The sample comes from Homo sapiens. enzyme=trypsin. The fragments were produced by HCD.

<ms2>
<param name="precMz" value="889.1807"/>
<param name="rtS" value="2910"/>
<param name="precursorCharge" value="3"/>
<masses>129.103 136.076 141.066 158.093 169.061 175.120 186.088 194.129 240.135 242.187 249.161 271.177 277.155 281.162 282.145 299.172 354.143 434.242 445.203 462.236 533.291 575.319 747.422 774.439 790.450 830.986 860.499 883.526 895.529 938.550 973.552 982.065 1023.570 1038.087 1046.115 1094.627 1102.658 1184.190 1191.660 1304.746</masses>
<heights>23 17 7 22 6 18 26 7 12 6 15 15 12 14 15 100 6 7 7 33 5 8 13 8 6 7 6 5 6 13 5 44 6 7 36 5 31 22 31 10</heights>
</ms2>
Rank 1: NALYIKSSKISRLPAYLTIQMVR (99%)
Molecular formula: C121H205N33O32S; Theoretical neutral mass: 2664.5149 Da; Error: +2.0 ppm; Intensity explained: 87%; Taxon: Homo sapiens; Neutral mass: 2664.520 Da
Annotation: imm Y at 136.076; a2 at 158.093; b2-17 at 169.061; y1 at 175.120; b2 at 186.088; internal-IK at 242.187; internal-LY-28 at 249.161; a3 at 271.177; internal-LY at 277.155; b3-18 at 281.162; b3-17 at 282.145; b3 at 299.172; a4 at 434.242; b4 at 462.236; y4 at 533.291; b5 at 575.319; y6 at 747.422; y13^2 at 774.439; b7 at 790.450; y14^2 at 830.986; y7 at 860.499; y16^2 at 938.550; y17-17^2 at 973.552; y17^2 at 982.065; y8 at 1023.570; y18^2 at 1046.115; y19^2 at 1102.658; y20^2 at 1184.190; y10 at 1191.660; y11 at 1304.746